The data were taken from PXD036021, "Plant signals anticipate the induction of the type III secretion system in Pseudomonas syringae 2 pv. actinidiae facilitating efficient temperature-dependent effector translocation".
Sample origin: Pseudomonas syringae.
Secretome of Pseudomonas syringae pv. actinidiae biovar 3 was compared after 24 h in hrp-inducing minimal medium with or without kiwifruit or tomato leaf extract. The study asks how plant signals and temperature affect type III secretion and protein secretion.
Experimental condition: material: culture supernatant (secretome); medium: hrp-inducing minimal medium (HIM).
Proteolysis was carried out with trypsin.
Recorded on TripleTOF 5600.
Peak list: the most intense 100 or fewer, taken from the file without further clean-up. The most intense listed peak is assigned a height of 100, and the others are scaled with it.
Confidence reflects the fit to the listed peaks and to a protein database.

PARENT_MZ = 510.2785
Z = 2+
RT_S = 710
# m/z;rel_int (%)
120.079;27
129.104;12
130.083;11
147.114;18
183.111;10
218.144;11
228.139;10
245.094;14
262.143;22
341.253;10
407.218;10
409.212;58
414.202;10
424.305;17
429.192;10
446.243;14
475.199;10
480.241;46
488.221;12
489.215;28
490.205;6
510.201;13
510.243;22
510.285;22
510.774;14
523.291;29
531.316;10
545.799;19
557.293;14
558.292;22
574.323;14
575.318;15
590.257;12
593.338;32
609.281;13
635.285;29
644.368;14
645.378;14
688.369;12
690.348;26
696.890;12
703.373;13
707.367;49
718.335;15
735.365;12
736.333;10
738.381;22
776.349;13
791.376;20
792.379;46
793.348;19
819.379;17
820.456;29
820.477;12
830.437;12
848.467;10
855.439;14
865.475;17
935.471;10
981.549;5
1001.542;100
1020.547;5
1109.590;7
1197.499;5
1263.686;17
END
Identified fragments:
147.114 y1 +K
262.143 y2 +D
409.212 y3 +F
480.241 y4 +A
593.338 y5 +L
707.367 y6 +N
820.456 y7 +I
446.243 y8 2+ +A
129.104 y1-H2O
575.318 y5-H2O
690.348 y6-NH3
523.291 b5-NH3
855.439 b8-H2O
510.285 parent 2+
120.079 F immonium
Assignment: QAINLAFDK
Match confidence: 0.50
Close rivals: QALNLAFDK (0.50)
Measured neutral mass: 1018.542 Da